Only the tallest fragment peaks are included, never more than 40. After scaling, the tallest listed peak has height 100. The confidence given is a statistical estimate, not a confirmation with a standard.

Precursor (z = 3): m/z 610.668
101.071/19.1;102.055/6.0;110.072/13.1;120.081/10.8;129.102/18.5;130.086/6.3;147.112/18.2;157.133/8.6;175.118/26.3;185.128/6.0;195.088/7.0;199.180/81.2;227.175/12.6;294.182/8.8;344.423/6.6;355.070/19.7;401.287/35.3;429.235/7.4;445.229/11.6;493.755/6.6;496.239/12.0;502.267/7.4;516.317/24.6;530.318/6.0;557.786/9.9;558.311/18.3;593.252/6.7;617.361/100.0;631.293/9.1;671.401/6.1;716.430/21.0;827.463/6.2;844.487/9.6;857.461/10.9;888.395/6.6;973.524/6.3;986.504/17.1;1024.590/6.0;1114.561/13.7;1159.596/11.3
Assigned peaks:
  175.118 y1+ +R
  401.287 y3+ +IL
  516.317 y4+ +D
  617.361 y5+ +T
  716.430 y6+ +V
  844.487 y7+ +Q
  973.524 y8+ +E
  1159.596 y10+ +AD
  227.175 b2+ +LI
  558.311 b5+ +GHH
  671.401 b6+ +I
  857.461 b8+ +AD
  429.235 b8++
  986.504 b9+ +E
  493.755 b9++
  1114.561 b10+ +Q
  557.786 b10++
  827.463 y7-NH3+
  199.180 a2+
  530.318 a5+
  157.133 int. IA-CO
  185.128 int. IA
  195.088 int. GH
  445.229 int. IGHH
  101.071 Imm-Q
  102.055 Imm-E
  110.072 Imm-H
Top hit: LIGHHIADEQVTDILR
Match confidence: near certain
Modified residues: none
Molecular formula: C80H132N24O25
Monoisotopic mass: 1828.9795 Da
Share of listed intensity explained: 79%
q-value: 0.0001
Residues the ladder does not order: G3-H5, A7-D8

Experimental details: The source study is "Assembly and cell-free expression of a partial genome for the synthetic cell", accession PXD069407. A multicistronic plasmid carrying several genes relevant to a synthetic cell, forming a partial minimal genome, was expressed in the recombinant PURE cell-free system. Recorded for this sample: material: cell-free expression reaction (PURE system); time: 16 h at 37 °C; extract: tryptic digest. Proteins were digested with trypsin. Acquired on Q Exactive.